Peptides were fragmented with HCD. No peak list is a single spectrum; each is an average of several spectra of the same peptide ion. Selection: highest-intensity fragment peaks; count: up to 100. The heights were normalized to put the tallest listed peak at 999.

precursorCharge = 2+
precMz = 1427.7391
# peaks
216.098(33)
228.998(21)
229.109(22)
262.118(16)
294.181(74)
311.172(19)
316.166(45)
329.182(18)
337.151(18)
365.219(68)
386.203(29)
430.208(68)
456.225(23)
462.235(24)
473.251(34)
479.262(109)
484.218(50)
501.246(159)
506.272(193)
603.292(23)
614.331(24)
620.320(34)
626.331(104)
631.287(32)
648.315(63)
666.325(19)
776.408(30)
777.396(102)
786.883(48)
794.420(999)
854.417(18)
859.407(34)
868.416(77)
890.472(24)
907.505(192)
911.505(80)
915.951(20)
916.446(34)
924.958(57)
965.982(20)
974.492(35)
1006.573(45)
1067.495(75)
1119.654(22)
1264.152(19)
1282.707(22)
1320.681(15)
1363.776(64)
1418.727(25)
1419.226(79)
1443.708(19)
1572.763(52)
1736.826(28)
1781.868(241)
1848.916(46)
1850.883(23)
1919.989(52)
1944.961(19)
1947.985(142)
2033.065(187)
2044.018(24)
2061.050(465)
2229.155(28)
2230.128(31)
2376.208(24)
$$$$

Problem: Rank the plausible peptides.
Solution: NTIGVGVNRPGC(+57.02)FAEYLVIPAFNAFK - almost certain, 99%

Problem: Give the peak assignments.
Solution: 216.10 b_2; 262.12 FN internal; 294.18 y_2; 311.17 b_3-H2O; 316.17 PAF internal; 329.18 b_3; 365.22 y_3; 386.20 b_4; 430.21 PAFN internal; 462.24 y_4-NH3; 479.26 y_4; 501.25 PAFNA internal; 626.33 y_5; 648.32 PAFNAF internal; 777.40 y_7-NH3; 786.88 b_15++; 794.42 y_7; 859.41 b_16-H2O++; 868.42 b_16++; 890.47 y_8-NH3; 907.51 y_8; 911.51 b_9; 915.95 b_17-H2O++; 916.45 b_17-NH3++; 924.96 b_17++; 965.98 b_18-NH3++; 974.49 b_18++; 1006.57 y_9; 1119.65 y_10; 1418.73 precursor-H2O++; 1419.23 precursor-NH3++; 1443.71 b_14; 1572.76 b_15; 1848.92 b_17; 1919.99 a_18; 1947.99 b_18; 2033.07 a_19; 2044.02 b_19-NH3; 2061.05 b_19; 2229.16 b_21; 2230.13 b_21 isotope; 2376.21 b_22